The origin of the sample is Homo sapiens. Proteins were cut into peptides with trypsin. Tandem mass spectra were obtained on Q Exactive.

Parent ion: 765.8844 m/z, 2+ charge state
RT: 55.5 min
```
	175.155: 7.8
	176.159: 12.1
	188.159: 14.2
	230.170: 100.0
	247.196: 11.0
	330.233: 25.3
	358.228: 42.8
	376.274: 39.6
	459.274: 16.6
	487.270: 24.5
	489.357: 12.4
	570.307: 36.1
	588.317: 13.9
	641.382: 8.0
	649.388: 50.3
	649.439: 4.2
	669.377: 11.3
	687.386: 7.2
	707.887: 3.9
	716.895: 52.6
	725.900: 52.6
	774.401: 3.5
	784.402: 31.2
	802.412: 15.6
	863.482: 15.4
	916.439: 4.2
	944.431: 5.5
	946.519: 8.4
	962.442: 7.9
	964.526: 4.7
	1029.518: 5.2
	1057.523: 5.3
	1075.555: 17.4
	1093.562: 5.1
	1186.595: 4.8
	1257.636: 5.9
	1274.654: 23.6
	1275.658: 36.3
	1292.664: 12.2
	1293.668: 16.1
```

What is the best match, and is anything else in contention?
{"(+229.16)-QET(+79.97)VDC(+57.02)LK(+229.16)": "99%"}

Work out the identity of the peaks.
  230.170 cleaved tag
  330.233 a1
  358.228 b1
  376.274 y1
  459.274 a2
  487.270 b2
  489.357 y2
  570.307 b3-H3PO4
  649.388 y3
  669.377 b4-H3PO4
  716.895 parent-H3PO4^2
  784.402 b5-H3PO4
  863.482 y5
  944.431 b6-H3PO4
  946.519 y6-H3PO4
  1057.523 b7-H3PO4
  1075.555 y7-H3PO4